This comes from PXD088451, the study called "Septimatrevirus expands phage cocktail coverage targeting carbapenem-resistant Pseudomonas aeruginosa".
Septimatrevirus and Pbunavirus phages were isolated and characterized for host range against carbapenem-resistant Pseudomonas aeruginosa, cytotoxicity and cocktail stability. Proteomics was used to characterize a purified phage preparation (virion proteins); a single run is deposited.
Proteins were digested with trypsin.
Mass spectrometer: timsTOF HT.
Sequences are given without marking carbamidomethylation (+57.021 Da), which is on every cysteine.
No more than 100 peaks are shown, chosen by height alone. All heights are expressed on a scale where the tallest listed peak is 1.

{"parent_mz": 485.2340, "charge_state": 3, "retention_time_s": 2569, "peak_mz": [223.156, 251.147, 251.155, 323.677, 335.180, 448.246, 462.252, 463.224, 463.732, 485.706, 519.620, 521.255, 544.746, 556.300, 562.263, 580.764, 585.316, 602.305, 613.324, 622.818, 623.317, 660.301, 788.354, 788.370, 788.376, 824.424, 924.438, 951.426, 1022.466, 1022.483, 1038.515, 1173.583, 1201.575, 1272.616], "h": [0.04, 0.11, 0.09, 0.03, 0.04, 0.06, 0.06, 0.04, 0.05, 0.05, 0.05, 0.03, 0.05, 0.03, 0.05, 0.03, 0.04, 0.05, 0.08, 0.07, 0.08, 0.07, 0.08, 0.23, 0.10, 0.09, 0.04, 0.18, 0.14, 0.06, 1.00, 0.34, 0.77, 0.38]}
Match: LHPQHPNVDYAY - 98%
Mods: none
Termini: one end was not made by the enzyme
Order not fixed by the main ion series: L1-H2, P3-H5, P6-N7
Ions assigned:
* 251.15 = b2+
* 613.32 = b5+
* 824.42 = b7+
* 462.25 = b8++
* 1038.52 = b9+
* 1201.58 = b10+
* 1272.62 = b11+
* 544.75 = y9-H2O++
* 223.16 = a2+
* 1173.58 = a10+
* 660.30 = int(PNVDYA)